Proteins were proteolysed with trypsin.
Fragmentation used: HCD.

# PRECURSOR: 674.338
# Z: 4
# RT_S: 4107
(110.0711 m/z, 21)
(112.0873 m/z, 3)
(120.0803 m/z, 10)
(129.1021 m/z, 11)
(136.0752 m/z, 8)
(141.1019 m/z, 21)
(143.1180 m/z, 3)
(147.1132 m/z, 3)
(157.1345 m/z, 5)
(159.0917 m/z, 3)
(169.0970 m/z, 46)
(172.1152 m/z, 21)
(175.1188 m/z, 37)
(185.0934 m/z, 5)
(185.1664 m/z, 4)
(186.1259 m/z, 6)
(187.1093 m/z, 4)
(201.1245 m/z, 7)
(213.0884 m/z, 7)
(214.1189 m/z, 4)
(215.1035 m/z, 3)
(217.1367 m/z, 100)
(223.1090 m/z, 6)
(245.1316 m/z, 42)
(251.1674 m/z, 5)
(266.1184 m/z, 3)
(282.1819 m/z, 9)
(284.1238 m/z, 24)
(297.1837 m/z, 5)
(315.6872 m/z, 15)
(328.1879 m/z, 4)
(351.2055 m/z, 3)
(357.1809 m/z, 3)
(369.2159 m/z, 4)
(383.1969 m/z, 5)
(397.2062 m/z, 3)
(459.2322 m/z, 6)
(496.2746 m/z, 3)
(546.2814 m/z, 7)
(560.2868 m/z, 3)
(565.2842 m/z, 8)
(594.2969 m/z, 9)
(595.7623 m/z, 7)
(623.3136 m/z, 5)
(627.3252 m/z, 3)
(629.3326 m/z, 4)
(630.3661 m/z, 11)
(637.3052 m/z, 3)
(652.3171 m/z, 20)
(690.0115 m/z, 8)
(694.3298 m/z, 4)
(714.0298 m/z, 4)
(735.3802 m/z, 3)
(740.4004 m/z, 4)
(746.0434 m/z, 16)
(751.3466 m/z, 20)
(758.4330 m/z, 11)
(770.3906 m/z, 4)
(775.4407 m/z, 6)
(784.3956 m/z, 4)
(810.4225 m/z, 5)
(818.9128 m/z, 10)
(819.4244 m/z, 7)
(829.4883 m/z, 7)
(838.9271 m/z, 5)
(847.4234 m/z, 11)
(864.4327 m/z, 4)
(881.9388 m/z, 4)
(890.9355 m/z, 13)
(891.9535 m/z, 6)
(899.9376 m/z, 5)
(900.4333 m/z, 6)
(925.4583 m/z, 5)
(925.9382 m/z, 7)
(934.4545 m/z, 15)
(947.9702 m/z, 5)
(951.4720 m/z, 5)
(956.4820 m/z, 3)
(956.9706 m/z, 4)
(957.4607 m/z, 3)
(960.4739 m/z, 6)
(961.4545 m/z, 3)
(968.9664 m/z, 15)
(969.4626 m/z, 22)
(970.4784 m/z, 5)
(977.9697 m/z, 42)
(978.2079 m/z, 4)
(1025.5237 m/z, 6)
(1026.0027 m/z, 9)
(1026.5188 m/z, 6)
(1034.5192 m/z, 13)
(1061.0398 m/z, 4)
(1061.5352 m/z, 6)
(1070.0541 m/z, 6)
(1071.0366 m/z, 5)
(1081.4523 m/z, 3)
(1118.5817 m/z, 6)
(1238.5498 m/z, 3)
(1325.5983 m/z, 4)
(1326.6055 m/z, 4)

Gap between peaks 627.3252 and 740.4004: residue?
Between the peaks lies a gap of 113.0752, matching leucine or isoleucine (L/I), for which the residue mass is 113.0841.

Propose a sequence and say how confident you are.
MIVDPAISSSGPAGSYRPYDEGLRR
Chance of being right: 99%
Close rivals: none found

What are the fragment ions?
112.0873: immonium R-NH3, 136.0752: immonium Y, 141.1019: int PA-CO, 169.0970: int PA, 175.1188: y1, 185.0934: int DP-CO, 187.1093: int VD-CO, 201.1245: int IS, 213.0884: int DP, 215.1035: int VD, 217.1367: a2, 245.1316: b2, 251.1674: y4^2, 282.1819: int PAI, 284.1238: int DPA, 315.6872: y5^2, 328.1879: int IVD, 369.2159: int PAIS, 397.2062: int DPAI, 459.2322: b4, 546.2814: y14^3, 565.2842: y15^3, 594.2969: y16^3, 623.3136: y17^3, 627.3252: b6, 630.3661: y5, 652.3171: y18^3, 690.0115: y19^3, 740.4004: b7, 746.0434: y21^3, 770.3906: y13^2, 784.3956: y22^3, 818.9128: y14^2, 847.4234: y15^2, 881.9388: y16-H2O^2, 890.9355: y16^2, 925.4583: y17-H2O^2, 925.9382: y17-NH3^2, 934.4545: y17^2, 968.9664: y18-H2O^2, 969.4626: y18-NH3^2, 977.9697: y18^2, 1025.5237: y19-H2O^2, 1026.0027: y19-NH3^2, 1034.5192: y19^2, 1061.0398: y20-H2O^2, 1061.5352: y20-NH3^2